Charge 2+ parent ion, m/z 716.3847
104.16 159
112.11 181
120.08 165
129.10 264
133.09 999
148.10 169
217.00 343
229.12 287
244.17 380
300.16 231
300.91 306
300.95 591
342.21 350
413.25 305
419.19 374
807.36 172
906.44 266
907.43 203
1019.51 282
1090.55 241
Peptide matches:
  IDLAIVDWMMPK (0.90)
Mods: none; Chemical formula: C66H106N14O17S2; Calculated mass: 1430.7302 Da; Error: +17.2 ppm; Share of listed intensity explained: 40%; Protein: DNA-binding response regulator (CKN69_04485, A0A7Z8CZP6); Position in protein: 45-56; Taxon: Carnobacterium divergens; Observed mass: 1430.755 Da
Fragment matches: y2 = 244.17; b3 = 342.21; b4 = 413.25; b2 = 229.12; y8 = 1019.51; y1-18 = 129.10; y9 = 1090.55; internal DLA = 300.16; y6 = 807.36

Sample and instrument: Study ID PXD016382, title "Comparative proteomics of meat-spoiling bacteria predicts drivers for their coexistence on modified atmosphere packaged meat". Sample conditions: material: bacterial cells; medium: meat simulation medium; time: exponential growth phase. Enzyme used for proteolysis: trypsin. The peptide ions were fragmented by HCD; the mass spectrometer was Q Exactive HF-X.